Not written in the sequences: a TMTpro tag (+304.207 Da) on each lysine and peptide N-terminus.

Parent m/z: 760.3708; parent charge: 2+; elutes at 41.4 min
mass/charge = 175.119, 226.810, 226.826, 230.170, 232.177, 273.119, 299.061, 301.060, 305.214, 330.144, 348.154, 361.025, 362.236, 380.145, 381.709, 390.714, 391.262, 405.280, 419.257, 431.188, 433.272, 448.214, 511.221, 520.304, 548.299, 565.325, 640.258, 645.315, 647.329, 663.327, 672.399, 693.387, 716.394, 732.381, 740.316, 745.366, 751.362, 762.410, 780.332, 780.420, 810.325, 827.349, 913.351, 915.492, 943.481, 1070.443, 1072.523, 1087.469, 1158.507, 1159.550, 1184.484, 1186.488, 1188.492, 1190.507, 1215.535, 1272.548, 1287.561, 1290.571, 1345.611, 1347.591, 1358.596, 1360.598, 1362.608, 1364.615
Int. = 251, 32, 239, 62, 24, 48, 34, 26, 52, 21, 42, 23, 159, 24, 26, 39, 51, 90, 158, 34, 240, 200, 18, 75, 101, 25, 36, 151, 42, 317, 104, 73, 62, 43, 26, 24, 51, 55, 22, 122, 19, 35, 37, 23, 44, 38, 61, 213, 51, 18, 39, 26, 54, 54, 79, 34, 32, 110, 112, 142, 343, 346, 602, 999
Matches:
1. GAPYSYESADR | very strong, 99%
Mods: only the fixed ones
Molecular formula: C60[13C]7H99N15[15N]2O23
Monoisotopic mass: 1518.7275 Da
Precursor mass error: -0.3 ppm
Share of listed intensity explained: 32%
Cleavages seen: 8 of 10
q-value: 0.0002
Residues the ladder does not order: P3-Y4, A9-D10
Marked peaks:
- y1, 175.119
- b2, 433.272
- y9, 1087.469
- y4, 448.214
- b1, 362.236
- b5, 780.420
- b10, 1345.611
- a2, 405.280
- b4, 693.387
- b7, 1072.523
- b5-H2O, 762.410
- cleaved tag, 305.214
- p-H2O++, 751.362
- y10, 1158.507
- y2-NH3, 273.119
- b6, 943.481
- internal PYS, 348.154
- y9-NH3, 1070.443
- internal PYSYE, 640.258
- y7, 827.349
- y4-NH3, 431.188
- y6, 740.316
- internal SYE, 380.145
- a6, 915.492
- internal PYS-H2O, 330.144
- y7-NH3, 810.325
- b8, 1159.550
- internal PYSY, 511.221

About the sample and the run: Protease: trypsin. The mass spectrometer was Orbitrap Fusion Lumos.